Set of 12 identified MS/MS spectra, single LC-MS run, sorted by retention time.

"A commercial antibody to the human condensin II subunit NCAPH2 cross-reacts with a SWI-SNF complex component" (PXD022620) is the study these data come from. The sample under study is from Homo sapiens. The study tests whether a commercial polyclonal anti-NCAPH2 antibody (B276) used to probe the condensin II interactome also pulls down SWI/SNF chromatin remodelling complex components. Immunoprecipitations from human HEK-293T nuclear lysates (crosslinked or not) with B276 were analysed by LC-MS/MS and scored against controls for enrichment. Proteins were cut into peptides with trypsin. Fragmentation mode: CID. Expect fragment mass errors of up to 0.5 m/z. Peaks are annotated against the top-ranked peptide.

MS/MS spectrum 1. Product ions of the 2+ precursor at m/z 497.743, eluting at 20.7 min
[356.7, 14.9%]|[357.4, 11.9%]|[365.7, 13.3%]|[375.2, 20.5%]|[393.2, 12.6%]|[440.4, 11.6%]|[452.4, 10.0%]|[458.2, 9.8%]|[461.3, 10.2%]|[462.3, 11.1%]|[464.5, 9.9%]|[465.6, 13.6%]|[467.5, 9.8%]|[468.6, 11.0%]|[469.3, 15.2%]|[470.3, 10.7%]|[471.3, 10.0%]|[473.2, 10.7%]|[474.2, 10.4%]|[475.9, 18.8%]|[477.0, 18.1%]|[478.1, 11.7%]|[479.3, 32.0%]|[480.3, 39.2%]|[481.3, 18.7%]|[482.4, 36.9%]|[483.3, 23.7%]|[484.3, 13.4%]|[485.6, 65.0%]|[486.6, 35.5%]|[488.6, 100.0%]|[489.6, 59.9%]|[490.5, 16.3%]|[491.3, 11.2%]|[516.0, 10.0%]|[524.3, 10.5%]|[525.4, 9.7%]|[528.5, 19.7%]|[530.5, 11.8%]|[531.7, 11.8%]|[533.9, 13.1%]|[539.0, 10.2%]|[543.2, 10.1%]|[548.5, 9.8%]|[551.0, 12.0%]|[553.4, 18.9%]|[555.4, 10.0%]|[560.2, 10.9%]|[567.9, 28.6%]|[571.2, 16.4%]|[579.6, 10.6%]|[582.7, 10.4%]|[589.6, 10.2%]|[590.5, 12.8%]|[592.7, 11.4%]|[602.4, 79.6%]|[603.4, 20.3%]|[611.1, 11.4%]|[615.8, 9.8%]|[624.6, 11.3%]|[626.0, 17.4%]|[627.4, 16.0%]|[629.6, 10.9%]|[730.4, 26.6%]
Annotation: b3-H2O (375.2); b3 (393.2); p-H2O²⁺ (488.6); y5 (602.4); y5+i (603.4); y6 (730.4)
Suggested sequence: YTQPNICR
Estimated probability: 85%
Runners-up: none of these 15%

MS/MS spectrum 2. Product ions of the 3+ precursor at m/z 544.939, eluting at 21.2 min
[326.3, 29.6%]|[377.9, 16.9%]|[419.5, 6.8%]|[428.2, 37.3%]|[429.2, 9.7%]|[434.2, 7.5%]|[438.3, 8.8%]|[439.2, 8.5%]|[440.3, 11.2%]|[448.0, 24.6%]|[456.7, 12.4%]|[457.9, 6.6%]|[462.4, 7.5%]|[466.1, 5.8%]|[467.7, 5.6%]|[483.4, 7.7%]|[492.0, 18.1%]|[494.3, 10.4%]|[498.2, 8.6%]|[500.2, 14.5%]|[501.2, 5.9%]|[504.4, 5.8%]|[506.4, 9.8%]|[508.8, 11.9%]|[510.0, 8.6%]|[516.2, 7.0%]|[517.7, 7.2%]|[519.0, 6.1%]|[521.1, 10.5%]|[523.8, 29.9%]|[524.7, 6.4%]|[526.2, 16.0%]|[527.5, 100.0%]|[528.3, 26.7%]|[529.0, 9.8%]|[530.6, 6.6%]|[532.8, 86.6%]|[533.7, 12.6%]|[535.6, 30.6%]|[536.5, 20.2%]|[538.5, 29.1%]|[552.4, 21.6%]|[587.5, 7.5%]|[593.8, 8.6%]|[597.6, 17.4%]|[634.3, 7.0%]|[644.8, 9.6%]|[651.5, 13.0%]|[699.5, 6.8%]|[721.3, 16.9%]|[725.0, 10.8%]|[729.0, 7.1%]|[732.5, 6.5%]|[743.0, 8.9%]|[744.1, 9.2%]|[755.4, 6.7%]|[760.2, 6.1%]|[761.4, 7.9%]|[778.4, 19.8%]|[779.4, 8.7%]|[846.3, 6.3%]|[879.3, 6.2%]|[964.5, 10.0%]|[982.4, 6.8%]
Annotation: b6²⁺ (326.3); b7²⁺ (377.9); b8²⁺ (428.2); y9²⁺ (440.3); b9²⁺ (456.7); b10²⁺ (500.2); b5 (552.4); y6 (634.3); b6 (651.5); y7 (721.3); b15²⁺ (744.1); y8-NH3 (761.4); y8 (778.4); y8+i (779.4); y9 (879.3); y10 (982.4)
Suggested sequence: RGPQLVCTGSDDGTVK
Estimated probability: 90%

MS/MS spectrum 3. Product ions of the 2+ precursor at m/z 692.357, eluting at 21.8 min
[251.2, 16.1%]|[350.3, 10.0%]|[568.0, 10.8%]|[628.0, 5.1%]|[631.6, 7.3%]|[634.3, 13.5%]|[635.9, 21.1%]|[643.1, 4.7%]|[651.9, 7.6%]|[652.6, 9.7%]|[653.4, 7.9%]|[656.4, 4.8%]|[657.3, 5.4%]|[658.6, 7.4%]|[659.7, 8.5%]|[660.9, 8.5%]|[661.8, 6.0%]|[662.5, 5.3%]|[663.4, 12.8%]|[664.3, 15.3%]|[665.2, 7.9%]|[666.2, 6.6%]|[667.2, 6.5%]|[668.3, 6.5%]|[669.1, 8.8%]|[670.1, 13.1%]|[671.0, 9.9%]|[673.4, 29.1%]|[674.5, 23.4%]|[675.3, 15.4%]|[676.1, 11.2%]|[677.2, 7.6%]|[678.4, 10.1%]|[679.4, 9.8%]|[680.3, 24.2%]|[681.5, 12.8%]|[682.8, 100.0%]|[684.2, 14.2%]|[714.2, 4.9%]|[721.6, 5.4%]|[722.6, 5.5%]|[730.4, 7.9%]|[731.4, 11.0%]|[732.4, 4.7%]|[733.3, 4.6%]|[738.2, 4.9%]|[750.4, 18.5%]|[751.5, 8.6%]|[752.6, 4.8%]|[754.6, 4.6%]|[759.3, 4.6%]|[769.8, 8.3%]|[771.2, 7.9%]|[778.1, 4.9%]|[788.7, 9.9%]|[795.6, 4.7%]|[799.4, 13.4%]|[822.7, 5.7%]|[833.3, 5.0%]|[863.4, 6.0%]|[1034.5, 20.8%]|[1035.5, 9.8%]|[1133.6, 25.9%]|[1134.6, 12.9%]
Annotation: b2 (251.2); b3 (350.3); b6 (634.3); y12²⁺ (635.9); y6 (663.4); y7 (750.4); y7+i (751.5); y8 (863.4); y10 (1034.5); y10+i (1035.5); y11 (1133.6); y11+i (1134.6)
Suggested sequence: LHVGNISPTCTNK
Estimated probability: 90%

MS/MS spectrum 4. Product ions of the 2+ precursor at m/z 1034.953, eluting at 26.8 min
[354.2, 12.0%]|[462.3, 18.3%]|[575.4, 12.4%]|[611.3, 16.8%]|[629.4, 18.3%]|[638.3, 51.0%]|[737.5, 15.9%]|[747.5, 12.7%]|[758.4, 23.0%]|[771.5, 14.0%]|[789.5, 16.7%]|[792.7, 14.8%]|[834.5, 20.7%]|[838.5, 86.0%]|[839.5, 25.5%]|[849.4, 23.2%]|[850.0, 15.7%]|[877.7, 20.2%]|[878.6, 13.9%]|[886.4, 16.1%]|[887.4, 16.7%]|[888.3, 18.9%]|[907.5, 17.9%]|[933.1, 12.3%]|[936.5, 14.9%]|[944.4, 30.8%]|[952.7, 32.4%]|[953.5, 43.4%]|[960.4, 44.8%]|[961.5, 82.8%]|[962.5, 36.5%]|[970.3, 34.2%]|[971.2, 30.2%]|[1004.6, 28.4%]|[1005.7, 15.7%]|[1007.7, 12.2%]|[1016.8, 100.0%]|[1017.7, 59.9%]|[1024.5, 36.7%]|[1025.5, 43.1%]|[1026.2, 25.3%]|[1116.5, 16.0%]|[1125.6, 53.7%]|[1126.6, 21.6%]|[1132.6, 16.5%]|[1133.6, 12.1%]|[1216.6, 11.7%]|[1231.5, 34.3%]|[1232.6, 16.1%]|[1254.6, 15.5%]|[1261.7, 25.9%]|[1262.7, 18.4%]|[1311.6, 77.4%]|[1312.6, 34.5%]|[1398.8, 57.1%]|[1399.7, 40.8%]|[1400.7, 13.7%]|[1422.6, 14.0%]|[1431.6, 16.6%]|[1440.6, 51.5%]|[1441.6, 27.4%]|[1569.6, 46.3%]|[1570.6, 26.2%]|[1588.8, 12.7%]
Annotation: b4-H2O (354.2); b6-H2O (611.3); b6 (629.4); y6 (638.3); y7 (737.5); b7 (758.4); y8 (838.5); y8+i (839.5); y16²⁺ (849.4); y9-NH3 (936.5); b9 (944.4); y9 (953.5); y10 (1024.5); p-H2O²⁺ (1026.2); b11 (1116.5); y11 (1125.6); y11+i (1126.6); b12 (1231.5); b12+i (1232.6); y12 (1254.6); y13 (1311.6); y13+i (1312.6); y14-H2O (1422.6); b14 (1431.6); y14 (1440.6); y14+i (1441.6); y15 (1569.6); y15+i (1570.6)
Suggested sequence: AGNEKEEGETADTVGCCSLR
Estimated probability: 90%

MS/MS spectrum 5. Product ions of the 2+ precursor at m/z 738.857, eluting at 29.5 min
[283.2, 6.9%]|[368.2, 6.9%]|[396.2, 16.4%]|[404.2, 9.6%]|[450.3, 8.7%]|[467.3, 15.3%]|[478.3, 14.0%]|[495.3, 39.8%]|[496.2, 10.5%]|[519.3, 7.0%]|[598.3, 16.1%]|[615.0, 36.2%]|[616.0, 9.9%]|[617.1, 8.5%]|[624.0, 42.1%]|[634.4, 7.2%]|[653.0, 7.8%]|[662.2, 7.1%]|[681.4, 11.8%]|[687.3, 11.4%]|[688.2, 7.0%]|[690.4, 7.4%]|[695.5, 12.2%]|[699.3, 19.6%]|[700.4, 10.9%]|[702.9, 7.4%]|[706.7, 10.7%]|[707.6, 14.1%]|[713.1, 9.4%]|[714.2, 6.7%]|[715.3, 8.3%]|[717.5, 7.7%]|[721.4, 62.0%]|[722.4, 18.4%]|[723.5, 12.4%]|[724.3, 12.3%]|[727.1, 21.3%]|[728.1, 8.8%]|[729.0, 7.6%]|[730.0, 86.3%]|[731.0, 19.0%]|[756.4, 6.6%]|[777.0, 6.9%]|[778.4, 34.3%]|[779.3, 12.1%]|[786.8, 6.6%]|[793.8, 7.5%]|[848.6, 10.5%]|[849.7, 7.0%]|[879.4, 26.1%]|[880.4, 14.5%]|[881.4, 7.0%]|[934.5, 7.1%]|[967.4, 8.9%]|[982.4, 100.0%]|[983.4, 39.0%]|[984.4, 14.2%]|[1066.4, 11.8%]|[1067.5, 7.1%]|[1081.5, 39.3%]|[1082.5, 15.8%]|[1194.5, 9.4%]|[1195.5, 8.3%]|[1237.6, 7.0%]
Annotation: b3 (283.2); a4 (368.2); b4 (396.2); y4 (404.2); a5 (467.3); b5-NH3 (478.3); b5 (495.3); b5+i (496.2); y5 (519.3); b6 (598.3); y6 (634.4); y13-H2O²⁺ (653.0); b7-H2O (681.4); b7 (699.3); b7+i (700.4); y7 (721.4); y7+i (722.4); p-H2O²⁺ (730.0); b8 (756.4); y8 (778.4); y8+i (779.3); y9 (879.4); y9+i (880.4); y10 (982.4); y10+i (983.4); y11 (1081.5); y11+i (1082.5); y12 (1194.5); y12+i (1195.5)
Suggested sequence: GPQLVCTGSDDGTVK
Estimated probability: 90%

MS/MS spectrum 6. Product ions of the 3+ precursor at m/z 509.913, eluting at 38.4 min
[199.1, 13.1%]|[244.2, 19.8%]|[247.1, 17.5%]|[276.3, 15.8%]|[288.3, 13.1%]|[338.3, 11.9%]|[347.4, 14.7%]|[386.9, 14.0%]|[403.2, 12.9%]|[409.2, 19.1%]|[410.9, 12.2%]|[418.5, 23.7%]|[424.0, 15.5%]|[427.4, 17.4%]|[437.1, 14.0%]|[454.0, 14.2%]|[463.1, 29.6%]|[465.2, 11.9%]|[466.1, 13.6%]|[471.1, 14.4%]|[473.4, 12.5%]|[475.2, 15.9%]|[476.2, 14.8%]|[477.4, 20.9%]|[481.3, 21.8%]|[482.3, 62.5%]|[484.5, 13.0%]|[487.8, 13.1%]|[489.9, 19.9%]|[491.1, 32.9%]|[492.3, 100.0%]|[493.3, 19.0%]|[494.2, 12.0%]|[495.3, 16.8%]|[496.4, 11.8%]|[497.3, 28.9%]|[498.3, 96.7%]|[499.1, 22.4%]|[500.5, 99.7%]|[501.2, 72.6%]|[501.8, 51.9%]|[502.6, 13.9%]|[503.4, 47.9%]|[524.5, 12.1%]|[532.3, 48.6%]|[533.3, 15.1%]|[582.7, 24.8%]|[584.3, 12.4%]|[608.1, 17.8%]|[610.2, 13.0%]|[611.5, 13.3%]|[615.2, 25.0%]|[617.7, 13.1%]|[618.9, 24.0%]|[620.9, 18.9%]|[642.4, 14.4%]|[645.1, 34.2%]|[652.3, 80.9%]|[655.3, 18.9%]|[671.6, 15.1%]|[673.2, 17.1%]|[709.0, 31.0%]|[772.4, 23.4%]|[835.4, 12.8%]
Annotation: b5²⁺ (276.3); y2 (288.3); b7²⁺ (347.4); y3 (403.2); y8²⁺ (454.0); y4 (532.3); b12²⁺ (620.9); y5 (645.1); y7 (835.4)
Suggested sequence: EQHGVAASCLEDLR
Estimated probability: 90%

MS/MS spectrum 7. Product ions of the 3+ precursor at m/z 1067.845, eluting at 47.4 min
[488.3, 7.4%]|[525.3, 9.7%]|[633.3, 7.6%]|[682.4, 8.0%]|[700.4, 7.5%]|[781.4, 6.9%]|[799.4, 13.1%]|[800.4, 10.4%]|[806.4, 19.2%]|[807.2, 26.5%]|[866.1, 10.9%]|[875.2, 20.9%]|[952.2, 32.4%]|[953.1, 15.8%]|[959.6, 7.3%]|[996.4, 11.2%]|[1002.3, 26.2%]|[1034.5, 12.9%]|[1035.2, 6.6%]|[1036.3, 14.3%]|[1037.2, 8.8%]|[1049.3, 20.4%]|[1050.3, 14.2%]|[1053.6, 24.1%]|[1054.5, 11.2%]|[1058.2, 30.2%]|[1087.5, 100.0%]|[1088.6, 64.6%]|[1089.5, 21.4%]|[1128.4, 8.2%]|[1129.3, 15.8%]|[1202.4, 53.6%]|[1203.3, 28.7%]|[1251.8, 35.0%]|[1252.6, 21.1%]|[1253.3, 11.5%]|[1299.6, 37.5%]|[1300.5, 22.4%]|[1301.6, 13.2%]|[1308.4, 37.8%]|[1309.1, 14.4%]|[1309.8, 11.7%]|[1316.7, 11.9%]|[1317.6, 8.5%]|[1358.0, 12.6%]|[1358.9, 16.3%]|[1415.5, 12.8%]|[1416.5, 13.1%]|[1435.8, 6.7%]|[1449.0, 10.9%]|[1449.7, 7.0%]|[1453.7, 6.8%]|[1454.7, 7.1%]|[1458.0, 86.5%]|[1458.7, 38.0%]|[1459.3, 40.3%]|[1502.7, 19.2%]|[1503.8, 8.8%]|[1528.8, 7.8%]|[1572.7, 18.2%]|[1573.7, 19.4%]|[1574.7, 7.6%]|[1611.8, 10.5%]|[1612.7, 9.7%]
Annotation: b5 (488.3); b7-H2O (682.4); b8-H2O (781.4); b8 (799.4); y15²⁺ (806.4); y16-H2O²⁺ (866.1); y16²⁺ (875.2); b17²⁺ (952.2); y28³⁺ (1034.5); b19-H2O²⁺ (1049.3); b19²⁺ (1058.2); y10 (1087.5); y10+i (1088.6); y20²⁺ (1128.4); y21²⁺ or y11 (1202.4); y22²⁺ (1251.8); y12 (1299.6); y12+i (1300.5); y23²⁺ (1308.4); y24²⁺ (1358.0); y25²⁺ (1415.5); b13-H2O (1435.8); y26-H2O²⁺ (1449.7); b13 (1453.7); b13+i (1454.7); b27²⁺ (1458.0); y26²⁺ (1458.7); y27²⁺ (1502.7); b14-H2O (1572.7); y15 (1611.8); y15+i (1612.7)
Suggested sequence: TPSSDVLVFDYTKHPSKPDPSGECNPDLR
Estimated probability: 90%

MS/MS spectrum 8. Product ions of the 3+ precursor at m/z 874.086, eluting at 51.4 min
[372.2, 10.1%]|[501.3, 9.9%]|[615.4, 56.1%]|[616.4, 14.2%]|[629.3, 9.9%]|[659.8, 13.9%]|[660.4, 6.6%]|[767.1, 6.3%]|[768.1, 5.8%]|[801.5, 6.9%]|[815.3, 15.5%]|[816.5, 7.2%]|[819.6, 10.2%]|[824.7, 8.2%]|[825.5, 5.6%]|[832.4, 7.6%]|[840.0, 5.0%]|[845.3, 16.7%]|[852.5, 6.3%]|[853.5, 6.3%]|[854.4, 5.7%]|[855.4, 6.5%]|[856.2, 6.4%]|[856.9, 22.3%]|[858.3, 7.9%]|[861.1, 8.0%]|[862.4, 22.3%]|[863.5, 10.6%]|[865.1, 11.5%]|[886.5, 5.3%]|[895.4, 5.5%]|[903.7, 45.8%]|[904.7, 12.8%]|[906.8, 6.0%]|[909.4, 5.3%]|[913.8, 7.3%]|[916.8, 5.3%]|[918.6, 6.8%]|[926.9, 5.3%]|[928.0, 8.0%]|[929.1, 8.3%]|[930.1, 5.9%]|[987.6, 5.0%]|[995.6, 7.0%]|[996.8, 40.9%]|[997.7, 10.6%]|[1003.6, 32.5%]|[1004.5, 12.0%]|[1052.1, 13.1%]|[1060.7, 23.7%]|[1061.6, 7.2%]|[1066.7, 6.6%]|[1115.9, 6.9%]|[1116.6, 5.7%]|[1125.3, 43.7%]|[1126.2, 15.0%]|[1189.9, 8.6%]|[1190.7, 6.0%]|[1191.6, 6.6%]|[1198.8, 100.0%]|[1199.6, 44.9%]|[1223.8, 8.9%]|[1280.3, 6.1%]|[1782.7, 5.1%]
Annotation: b3 (372.2); b4 (501.3); y5 (615.4); y5+i (616.4); b5 (629.3); y11²⁺ (659.8); b6 (815.3); b6+i (816.5); y14²⁺ (824.7); y21³⁺ (845.3); b7-NH3 (855.4); y7 (886.5); y16²⁺ (903.7); y17-H2O²⁺ (987.6); y17²⁺ (996.8); b17²⁺ (1003.6); b18²⁺ (1052.1); y18²⁺ (1060.7); y9 (1116.6); y19²⁺ (1125.3); y20²⁺ (1198.8); b21²⁺ (1223.8)
Suggested sequence: SHFEQWGTLTDCVVMRDPNTKR
Estimated probability: 90%

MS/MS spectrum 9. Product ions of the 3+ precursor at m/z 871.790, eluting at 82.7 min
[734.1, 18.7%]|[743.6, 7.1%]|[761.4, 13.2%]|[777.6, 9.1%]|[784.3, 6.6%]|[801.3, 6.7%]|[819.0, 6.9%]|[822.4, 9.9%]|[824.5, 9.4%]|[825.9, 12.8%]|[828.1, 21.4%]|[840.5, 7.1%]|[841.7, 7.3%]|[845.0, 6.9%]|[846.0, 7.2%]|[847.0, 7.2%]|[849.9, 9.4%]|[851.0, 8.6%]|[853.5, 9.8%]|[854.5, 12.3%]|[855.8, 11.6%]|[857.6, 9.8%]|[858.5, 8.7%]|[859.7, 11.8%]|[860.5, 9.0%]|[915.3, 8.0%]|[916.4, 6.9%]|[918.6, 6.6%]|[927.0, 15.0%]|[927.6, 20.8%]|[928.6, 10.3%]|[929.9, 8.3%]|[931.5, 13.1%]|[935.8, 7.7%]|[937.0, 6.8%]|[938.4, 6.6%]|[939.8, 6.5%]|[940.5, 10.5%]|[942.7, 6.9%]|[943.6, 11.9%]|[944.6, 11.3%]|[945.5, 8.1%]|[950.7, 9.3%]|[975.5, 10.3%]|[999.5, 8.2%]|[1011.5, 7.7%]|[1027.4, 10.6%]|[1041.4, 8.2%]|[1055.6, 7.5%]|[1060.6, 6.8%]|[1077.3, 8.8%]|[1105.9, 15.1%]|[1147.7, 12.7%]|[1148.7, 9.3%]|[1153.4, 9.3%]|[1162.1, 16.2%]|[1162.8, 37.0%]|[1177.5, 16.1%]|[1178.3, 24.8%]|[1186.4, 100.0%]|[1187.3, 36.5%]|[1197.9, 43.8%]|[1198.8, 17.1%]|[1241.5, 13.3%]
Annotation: y7 (761.4); b14²⁺ (777.6); b16²⁺ (927.0); y16²⁺ (927.6); y9 (1060.6); b19²⁺ (1105.9); y10 (1147.7); y10+i (1148.7); b20²⁺ (1162.1); y21²⁺ (1186.4); b21²⁺ (1197.9)
Suggested sequence: NKPGVYTKVCNYVSWIKQTIASN
Estimated probability: 90%

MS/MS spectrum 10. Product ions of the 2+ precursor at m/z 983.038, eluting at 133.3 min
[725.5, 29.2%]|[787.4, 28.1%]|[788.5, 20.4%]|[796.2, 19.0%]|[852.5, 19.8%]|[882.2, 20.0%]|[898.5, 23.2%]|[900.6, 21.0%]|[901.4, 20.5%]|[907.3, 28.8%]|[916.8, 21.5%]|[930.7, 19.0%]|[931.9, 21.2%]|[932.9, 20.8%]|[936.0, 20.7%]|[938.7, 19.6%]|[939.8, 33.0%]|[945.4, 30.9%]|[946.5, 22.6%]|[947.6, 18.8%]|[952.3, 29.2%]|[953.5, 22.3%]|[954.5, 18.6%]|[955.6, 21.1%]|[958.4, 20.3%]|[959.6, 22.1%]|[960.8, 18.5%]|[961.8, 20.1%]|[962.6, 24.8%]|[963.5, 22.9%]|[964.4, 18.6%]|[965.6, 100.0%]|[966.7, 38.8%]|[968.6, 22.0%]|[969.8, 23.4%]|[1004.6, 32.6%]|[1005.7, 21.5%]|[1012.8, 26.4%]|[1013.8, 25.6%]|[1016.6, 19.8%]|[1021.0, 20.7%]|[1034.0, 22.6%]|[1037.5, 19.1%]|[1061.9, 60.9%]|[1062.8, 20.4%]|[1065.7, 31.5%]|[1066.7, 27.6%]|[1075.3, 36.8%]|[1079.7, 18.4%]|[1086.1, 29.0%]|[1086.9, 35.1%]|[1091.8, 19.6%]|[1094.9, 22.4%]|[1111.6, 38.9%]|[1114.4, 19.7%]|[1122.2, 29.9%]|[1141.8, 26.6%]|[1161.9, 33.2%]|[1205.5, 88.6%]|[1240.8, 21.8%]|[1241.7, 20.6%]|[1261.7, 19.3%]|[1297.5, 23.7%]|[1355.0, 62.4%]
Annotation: b7 (725.5); y6 (787.4); y7 (900.6); b10 (1065.7); y9 (1141.8); y10 (1240.8); y10+i (1241.7)
Suggested sequence: (ac)-AAVVENVVKLLGEQYYK
Estimated probability: 90%
Elemental formula: C91H145N21O27
Order taken from the database: A1-V7, K9-L10, G12-K17

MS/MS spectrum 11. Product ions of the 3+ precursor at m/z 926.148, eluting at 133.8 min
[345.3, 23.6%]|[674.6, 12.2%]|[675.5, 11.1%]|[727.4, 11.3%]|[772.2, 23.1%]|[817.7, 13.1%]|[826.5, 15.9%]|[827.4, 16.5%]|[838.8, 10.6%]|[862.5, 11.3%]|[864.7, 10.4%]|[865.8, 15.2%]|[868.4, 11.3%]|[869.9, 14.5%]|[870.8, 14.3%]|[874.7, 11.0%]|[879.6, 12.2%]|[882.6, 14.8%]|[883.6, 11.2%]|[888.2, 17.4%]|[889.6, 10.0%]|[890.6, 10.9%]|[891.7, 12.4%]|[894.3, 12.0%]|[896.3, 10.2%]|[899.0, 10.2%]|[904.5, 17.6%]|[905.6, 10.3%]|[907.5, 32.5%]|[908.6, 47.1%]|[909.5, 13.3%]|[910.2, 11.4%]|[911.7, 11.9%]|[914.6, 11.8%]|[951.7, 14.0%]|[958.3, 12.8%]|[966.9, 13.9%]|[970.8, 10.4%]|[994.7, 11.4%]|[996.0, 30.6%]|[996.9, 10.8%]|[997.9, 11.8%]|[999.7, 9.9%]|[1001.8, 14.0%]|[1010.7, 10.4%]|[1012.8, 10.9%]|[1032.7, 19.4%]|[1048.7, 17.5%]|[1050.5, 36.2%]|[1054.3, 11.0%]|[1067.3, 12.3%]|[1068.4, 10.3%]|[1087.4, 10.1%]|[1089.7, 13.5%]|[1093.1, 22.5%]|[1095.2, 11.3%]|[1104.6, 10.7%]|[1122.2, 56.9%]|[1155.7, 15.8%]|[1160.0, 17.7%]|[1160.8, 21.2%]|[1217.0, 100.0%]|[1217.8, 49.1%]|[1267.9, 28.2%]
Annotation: y3 (345.3); b8 (904.5); b8+i (905.6); b18²⁺ (1010.7); b19²⁺ (1067.3); b10 (1089.7); b21²⁺ (1160.0); b22²⁺ (1217.0); y23²⁺ (1267.9)
Suggested sequence: ELFEQAVSNAPCIIFIDEIDAITPK
Estimated probability: 90%

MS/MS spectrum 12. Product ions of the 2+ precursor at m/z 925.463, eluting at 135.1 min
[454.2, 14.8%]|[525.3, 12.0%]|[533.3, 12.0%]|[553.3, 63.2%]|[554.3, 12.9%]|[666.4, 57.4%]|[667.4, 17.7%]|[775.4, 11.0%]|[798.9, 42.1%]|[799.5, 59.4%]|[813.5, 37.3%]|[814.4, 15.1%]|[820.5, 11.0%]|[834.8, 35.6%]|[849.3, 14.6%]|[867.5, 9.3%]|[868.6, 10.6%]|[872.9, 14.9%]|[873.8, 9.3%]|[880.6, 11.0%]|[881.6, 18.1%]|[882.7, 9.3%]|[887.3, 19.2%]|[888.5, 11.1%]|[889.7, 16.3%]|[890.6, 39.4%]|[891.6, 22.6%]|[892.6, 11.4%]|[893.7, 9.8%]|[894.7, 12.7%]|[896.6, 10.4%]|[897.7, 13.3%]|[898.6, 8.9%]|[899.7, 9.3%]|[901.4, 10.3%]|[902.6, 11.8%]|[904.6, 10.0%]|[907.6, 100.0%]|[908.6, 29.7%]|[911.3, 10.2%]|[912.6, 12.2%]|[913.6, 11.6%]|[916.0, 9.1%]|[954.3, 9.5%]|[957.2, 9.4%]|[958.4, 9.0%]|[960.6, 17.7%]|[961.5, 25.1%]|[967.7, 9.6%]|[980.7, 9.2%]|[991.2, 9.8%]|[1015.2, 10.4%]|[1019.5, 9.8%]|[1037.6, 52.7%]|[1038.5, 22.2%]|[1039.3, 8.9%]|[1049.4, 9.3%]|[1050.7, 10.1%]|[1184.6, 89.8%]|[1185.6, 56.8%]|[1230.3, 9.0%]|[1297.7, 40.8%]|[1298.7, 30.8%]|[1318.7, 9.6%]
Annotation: b5 (454.2); a6 (525.3); y5 (533.3); b6 (553.3); b6+i (554.3); b7 (666.4); b7+i (667.4); y7 (775.4); y14²⁺ (798.9); b8 (813.5); b8+i (814.4); y15²⁺ (834.8); y8 (890.6); y8+i (891.6); b9 (960.6); y9-H2O (1019.5); y9 (1037.6); y9+i (1038.5); y10 (1184.6); y10+i (1185.6); y11 (1297.7); y11+i (1298.7)
Suggested sequence: [-17.0265]-QAAPCVLFFDELDSIAK
Estimated probability: 90%